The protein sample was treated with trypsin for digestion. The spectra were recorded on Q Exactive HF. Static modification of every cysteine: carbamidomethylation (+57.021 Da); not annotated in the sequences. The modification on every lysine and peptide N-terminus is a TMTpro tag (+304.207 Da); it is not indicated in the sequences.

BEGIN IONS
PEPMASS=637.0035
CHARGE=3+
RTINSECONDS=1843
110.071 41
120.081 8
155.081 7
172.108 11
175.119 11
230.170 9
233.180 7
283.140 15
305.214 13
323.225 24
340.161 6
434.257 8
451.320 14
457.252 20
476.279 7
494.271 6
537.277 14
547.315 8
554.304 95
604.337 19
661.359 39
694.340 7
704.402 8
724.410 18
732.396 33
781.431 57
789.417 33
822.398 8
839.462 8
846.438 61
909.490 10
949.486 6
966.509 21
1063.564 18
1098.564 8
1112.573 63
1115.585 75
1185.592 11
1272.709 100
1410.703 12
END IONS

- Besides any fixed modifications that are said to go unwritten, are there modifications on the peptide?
  No.

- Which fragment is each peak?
  y1 at 175.119, y4 at 457.252, y5 at 554.304, y7 at 724.410, y8 at 781.431, y9 at 909.490, y10 at 966.509, y11 at 1063.564, b3 at 476.279, b4 at 547.315, b5 at 604.337, b6 at 661.359, b7 at 732.396, b8 at 789.417, b9 at 846.438, b13 at 1185.592, y5-17 at 537.277, y10-17 at 949.486, a7 at 704.402, internal-GP at 155.081, internal-PGQ at 283.140, internal-GPGQ at 340.161, cleaved tag at 305.214

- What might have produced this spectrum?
  GGGAGGAGGPGQGGLPPGQR, probability 99%

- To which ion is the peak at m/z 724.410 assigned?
  What appears at m/z 724.410 is y7, namely the last 7 residues (GLPPGQR), charge 1+.

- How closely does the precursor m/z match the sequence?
  The calculated m/z equals 637.0035; accordingly, the error equals 0.0 ppm.

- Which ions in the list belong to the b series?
  b3, b4, b5, b6, b7, b8, b9 and b13.